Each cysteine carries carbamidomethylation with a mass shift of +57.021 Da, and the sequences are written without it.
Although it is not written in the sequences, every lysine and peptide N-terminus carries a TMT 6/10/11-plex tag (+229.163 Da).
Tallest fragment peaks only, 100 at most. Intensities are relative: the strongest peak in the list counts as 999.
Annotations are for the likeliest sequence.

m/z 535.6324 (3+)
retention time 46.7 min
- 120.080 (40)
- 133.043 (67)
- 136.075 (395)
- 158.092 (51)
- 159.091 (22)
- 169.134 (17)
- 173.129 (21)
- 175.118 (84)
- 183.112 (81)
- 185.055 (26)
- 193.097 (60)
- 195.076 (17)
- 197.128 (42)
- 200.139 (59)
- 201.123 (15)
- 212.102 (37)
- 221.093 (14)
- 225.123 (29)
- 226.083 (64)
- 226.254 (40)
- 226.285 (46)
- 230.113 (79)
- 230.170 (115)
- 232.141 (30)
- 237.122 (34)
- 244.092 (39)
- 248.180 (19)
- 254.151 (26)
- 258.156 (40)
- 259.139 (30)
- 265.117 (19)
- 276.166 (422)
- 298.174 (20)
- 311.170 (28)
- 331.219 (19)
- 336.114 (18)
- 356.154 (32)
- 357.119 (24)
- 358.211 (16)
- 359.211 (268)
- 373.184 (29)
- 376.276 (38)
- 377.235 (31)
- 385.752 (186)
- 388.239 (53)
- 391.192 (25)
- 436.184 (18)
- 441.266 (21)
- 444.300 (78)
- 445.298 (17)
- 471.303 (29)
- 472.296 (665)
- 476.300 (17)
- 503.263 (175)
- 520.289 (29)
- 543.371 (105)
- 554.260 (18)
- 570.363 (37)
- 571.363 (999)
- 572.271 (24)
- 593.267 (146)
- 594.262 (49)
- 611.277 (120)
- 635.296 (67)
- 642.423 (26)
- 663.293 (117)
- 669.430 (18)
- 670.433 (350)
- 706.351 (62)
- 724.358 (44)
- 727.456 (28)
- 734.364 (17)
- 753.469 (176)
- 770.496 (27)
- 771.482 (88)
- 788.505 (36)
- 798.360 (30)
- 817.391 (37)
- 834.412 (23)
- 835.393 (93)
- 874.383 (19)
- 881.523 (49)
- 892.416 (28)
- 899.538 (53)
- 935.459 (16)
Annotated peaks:
y1: 175.118
y2: 276.166
y3: 391.192
y4: 554.260
y5: 611.277
y6: 724.358
y8: 935.459
b1: 359.211
b2: 472.296
b3: 571.363
b4: 670.433
b5: 753.469
b6: 881.523
y1-NH3: 158.092
y2-H2O: 258.156
y2-NH3: 259.139
y3-H2O: 373.184
y5-H2O: 593.267
y6-H2O: 706.351
y7-H2O: 834.412
y7-NH3: 835.393
a1: 331.219
a2: 444.300
a3: 543.371
internal VT[-18.0106]: 183.112
internal GY-CO: 193.097
internal T[-18.0106]Q: 212.102
internal GY: 221.093
internal VT[-18.0106]Q: 311.170
immonium Y: 136.075
cleaved tag: 230.170
Proposed peptide: ELVVT[-18.0106]QLGYDTR (prob. 0.70); or ELVVTQLGYD[-18.0106]TR (prob. 0.10); or anything else (prob. 0.20)
These differ only in where the modification sits.
Measured neutral mass: 1603.875 Da

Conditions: Species: Homo sapiens. Recorded for this sample: strain: SaOS-2; material: osteosarcoma cells; tmt mix: MST4 overexpression and empty vector control, three replicates each. Protein cleavage by trypsin. Fragmentation was carried out by HCD, with Orbitrap Fusion as the instrument.